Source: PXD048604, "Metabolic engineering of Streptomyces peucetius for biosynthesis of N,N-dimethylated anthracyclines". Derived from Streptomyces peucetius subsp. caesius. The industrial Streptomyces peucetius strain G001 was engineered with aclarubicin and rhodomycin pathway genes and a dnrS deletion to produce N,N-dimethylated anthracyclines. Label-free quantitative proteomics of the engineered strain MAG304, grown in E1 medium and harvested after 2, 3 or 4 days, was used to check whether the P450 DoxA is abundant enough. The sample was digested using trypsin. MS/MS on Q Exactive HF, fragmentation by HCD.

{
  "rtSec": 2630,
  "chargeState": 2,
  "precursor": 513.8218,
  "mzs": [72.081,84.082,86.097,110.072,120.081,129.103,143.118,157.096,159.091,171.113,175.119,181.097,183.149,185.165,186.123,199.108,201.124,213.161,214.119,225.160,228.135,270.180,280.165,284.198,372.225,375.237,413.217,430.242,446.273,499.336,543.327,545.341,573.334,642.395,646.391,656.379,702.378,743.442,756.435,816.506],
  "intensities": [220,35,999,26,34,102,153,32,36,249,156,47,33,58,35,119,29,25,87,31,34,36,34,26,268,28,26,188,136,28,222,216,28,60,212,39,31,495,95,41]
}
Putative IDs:
  LGIPTVATVR (prob. 99%)
Modified residues: none; Calculated mass: 1025.6233 Da; Matched intensity: 71%; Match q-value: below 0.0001
Fragment assignments: V immonium (72.08) | L/I immonium (86.10) | a2 (143.12) | b2 (171.11) | y1 (175.12) | PT-H2O internal (181.10) | PT internal (199.11) | TV internal (201.12) | b3 (284.20) | y7++ (372.23) | y3 (375.24) | y4 (446.27) | y5 (545.34) | y6 (646.39) | y7 (743.44)
Probably mixed in: GLVNVLPTGR (2+, m/z 513.31): b3 (270.18) | y4 (430.24) | y5 (543.33) | y6 (642.40) | y7 (756.44)